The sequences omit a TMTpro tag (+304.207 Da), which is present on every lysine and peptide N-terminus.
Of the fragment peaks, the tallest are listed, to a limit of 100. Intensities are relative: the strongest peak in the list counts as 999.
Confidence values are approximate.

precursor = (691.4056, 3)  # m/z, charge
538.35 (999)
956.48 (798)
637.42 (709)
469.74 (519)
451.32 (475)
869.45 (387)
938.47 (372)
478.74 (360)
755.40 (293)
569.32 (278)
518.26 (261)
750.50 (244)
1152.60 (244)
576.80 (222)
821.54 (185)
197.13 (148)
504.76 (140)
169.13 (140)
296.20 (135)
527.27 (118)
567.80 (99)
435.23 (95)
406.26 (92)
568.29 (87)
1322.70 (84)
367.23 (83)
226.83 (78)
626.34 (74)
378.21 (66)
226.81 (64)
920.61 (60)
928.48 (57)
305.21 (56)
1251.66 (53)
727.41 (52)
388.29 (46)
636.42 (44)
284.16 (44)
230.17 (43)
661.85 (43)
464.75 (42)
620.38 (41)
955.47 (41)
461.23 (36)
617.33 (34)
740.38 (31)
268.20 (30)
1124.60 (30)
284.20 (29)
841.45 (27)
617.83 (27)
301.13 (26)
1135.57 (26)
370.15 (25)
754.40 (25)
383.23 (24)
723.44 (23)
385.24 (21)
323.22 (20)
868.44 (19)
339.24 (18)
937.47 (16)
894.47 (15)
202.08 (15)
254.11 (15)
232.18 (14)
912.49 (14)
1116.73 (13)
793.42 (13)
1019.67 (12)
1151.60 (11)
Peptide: TYWNSPVVAIVSK 0.99
Modified residues: only the fixed ones; Formula: C85[13C]14H156N18[15N]4O25; Theoretical neutral mass: 2071.1963 Da; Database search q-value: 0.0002; From protein: Two-component response regulator (Bd2139, Q6ML78); Precursor neutral mass: 2071.195 Da; Residues whose order the peaks leave open: none
Matched peaks:
* 169.13 = int. PV-CO
* 197.13 = int. PV
* 202.08 = int. NS
* 284.16 = int. SPV
* 284.20 = int. VAI
* 296.20 = int. PVV
* 301.13 = int. WN
* 305.21 = intact tag
* 367.23 = int. PVVA
* 383.23 = int. SPVV
* 406.26 = b1
* 451.32 = y1
* 538.35 = y2
* 569.32 = b2
* 637.42 = y3
* 727.41 = a3
* 750.50 = y4
* 755.40 = b3
* 821.54 = y5
* 841.45 = a4
* 869.45 = b4
* 920.61 = y6
* 928.48 = a5
* 938.47 = b5-H2O
* 956.48 = b5
* 1019.67 = y7
* 1116.73 = y8
* 1124.60 = a7
* 1135.57 = b7-NH3
* 1152.60 = b7
* 1251.66 = b8
* 1322.70 = b9

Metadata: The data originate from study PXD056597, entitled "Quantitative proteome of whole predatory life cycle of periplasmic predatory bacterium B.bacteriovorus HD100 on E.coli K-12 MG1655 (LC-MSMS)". The sample analysed here came from Bdellovibrio bacteriovorus HD100. Experimental condition: strain: HD100 and K-12 MG1655; material: cell pellet; genotype: wild type; medium: Ca/HEPES buffer. The sample was digested using trypsin. What were the spectra measured on? Orbitrap Fusion Lumos.